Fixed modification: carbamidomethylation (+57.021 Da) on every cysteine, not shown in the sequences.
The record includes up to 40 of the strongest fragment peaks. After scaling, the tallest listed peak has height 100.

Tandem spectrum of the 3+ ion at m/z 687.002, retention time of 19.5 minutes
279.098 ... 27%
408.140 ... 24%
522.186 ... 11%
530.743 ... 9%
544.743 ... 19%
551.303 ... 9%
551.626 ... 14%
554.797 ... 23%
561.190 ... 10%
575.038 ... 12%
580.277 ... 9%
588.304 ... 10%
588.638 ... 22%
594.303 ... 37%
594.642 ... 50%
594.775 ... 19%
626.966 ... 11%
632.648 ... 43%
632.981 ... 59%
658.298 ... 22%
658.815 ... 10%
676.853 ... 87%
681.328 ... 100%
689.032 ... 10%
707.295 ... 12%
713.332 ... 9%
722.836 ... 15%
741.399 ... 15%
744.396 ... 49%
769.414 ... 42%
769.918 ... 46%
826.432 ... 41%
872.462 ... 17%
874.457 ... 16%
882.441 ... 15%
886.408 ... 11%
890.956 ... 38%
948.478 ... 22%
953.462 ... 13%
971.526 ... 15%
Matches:
  YDENGKPFHVQQAEQIR - 99%
Intensity explained: 72%; Bond coverage: 10 of 16; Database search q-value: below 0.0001; Order taken from the database: G5-K6, P7-F8, Q12-Q15, I16-R17
Assignments:
| m/z | ion |
|---|---|
| 744.396 | y6 |
| 872.462 | y7 |
| 971.526 | y8 |
| 554.797 | y9++ |
| 676.853 | y11++ |
| 769.414 | y13++ |
| 826.432 | y14++ |
| 890.956 | y15++ |
| 948.478 | y16++ |
| 632.648 | y16+++ |
| 279.098 | b2 |
| 408.140 | b3 |
| 522.186 | b4 |
| 707.295 | b6 |
| 544.743 | b9++ |
| 658.298 | b11++ |
| 886.408 | b15++ |
| 882.441 | y15-NH3++ |
| 561.190 | b5-H2O |
| 713.332 | b12-H2O++ |
| 681.328 | parent-NH3+++ |
| 632.981 | y16+++ M+1 |
| 769.918 | y13++ M+1 |

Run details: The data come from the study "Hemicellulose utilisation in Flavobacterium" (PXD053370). Sample from Flavobacterium sp. F52. Conditions of this sample: strain: DSM2064 (UW101); material: whole cells; medium: minimal A medium with xyloglucan. The peptides result from digestion with trypsin. For these measurements the instrument was Orbitrap Fusion.